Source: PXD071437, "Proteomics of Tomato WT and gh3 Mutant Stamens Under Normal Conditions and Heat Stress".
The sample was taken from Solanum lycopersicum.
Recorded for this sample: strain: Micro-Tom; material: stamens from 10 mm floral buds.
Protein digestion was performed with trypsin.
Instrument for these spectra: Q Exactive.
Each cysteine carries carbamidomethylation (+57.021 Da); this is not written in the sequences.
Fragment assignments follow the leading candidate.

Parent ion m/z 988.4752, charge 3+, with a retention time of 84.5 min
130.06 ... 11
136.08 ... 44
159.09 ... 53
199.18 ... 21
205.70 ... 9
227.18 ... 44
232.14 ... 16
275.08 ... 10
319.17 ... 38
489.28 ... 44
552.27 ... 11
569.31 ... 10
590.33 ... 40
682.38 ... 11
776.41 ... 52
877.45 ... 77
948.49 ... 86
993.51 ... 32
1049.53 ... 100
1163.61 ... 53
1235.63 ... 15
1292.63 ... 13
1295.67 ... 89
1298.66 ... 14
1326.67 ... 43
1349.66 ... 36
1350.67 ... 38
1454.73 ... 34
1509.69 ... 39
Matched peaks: y2 +GR = 232.14, y3 +S = 319.17, y5 +GL = 489.28, y6 +T = 590.33, y7 +W = 776.41, y8 +T = 877.45, y9 +A = 948.49, y10 +T = 1049.53, y11 +W = 1235.63, y12 +G = 1292.63, y13 +G = 1349.66, y14 +C = 1509.69, b2 +IL = 227.18, b10 = 993.51, b12 +LG = 1163.61, b13 +Y = 1326.67, b14 +Q = 1454.73, a2 = 199.18, internal-CGG = 275.08, imm Y = 136.08, imm W = 159.09, y13 isotope = 1350.67
First choice: ILVAGTHADDLGYQCGGWTATWTGLSGR (99%)
Modifications: only the fixed ones
Molecular formula: C130H195N37O41S
Mass error: +0.2 ppm
Intensity explained: 86%
Bonds covered: 16 of 27
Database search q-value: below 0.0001
Residues the ladder does not order: V3-D10, L11-G12, G24-L25, G27-R28